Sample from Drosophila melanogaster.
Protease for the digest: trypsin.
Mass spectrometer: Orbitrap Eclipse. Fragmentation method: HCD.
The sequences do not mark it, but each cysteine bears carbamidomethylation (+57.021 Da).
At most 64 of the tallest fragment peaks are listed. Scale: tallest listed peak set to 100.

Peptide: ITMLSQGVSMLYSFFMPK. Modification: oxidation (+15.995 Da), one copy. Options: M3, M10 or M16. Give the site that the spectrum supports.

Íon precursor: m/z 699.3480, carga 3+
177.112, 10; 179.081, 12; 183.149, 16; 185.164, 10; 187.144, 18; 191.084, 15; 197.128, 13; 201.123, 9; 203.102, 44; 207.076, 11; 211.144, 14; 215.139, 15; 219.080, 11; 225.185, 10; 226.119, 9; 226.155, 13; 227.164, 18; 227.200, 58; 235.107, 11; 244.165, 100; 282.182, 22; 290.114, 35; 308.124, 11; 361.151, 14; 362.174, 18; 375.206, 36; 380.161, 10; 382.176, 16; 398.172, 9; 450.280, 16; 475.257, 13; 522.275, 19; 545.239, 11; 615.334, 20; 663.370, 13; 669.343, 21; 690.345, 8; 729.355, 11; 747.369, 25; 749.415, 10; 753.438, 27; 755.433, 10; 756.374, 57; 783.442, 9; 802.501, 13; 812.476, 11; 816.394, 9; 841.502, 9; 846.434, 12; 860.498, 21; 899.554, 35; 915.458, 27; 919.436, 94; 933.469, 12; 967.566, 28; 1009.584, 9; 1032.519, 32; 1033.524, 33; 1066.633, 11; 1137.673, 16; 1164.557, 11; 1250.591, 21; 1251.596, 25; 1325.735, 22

The residue carrying it is M3: ITM[Oxidation]LSQGVSMLYSFFMPK. Localization to M3 is in line with b3 at 362.174, b7 at 747.369 and y10 at 1250.591; localization to M10 is not. y3 at 375.206, y6 at 756.374 and y7 at 919.436 will fit M3 but will not fit M16.

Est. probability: 99%
Annotated peaks: a2 = 187.144; int(SM-CO) = 191.084; b2-H2O = 197.128; int(LS) = 201.123; b2 = 215.139; int(SM) = 219.080; y2-H2O = 226.155; int(SF) = 235.107; y2 = 244.165; b3 = 362.174; y3 = 375.206; int(YSF-H2O) = 380.161; int(SFF) = 382.176; int(YSF) = 398.172; b4 = 475.257; y4 = 522.275; int(YSFF) = 545.239; y5 = 669.343; b6 = 690.345; b7-H2O = 729.355; b7 = 747.369; y6 = 756.374; b8 = 846.434; b9-H2O = 915.458; y7 = 919.436; b9 = 933.469; y8 = 1032.519; y8 iso1 = 1033.524; y10 = 1250.591; y10 iso1 = 1251.596